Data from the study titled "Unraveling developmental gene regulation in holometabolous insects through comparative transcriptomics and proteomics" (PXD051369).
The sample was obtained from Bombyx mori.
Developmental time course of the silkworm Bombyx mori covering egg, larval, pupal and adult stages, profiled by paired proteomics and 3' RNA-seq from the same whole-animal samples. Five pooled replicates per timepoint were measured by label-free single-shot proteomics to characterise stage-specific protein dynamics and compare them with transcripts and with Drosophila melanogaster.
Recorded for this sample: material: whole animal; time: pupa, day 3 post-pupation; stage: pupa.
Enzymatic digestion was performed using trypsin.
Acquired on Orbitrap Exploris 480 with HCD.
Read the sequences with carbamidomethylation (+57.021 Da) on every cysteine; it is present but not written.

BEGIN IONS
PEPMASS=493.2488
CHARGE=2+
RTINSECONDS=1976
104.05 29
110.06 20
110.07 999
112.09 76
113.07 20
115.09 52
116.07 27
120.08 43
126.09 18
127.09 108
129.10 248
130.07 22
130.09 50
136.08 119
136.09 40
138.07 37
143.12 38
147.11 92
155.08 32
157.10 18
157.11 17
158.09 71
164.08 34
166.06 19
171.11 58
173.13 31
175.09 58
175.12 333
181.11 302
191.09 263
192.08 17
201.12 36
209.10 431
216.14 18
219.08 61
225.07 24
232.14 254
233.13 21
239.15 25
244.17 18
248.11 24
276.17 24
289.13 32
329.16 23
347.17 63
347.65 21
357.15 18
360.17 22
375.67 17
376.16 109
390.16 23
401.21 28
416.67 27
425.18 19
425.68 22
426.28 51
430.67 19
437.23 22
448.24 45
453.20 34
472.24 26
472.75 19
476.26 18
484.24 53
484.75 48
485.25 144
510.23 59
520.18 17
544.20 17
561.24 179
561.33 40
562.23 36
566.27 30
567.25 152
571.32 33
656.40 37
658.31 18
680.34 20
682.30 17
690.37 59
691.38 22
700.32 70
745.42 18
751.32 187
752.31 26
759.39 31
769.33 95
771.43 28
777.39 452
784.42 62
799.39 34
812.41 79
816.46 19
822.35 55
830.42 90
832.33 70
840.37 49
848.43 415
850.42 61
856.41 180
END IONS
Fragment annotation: 110.07 (H immonium) | 777.39 (y7) | 209.10 (b2) | 848.43 (y8) | 175.12 (y1) | 181.11 (a2) | 830.42 (y8-H2O) | 112.09 (R-NH3 immonium) | 158.09 (y1-NH3) | 690.37 (y6) | 484.24 (precursor-H2O++) | 289.13 (y2-NH3) | 759.39 (y7-H2O) | 104.05 (M immonium) | 401.21 (internal ASEL) | 360.17 (y3-NH3) | 680.34 (b7) | 425.18 (b4)
Candidates:
1. HASELAAMR - 99%
Precursor error: +2.0 ppm
Intensity explained: 44%
Bonds covered: 6 of 8
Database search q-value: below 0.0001
Protein's organism: Bombyx mori
Stretches of unproven order: L5-A7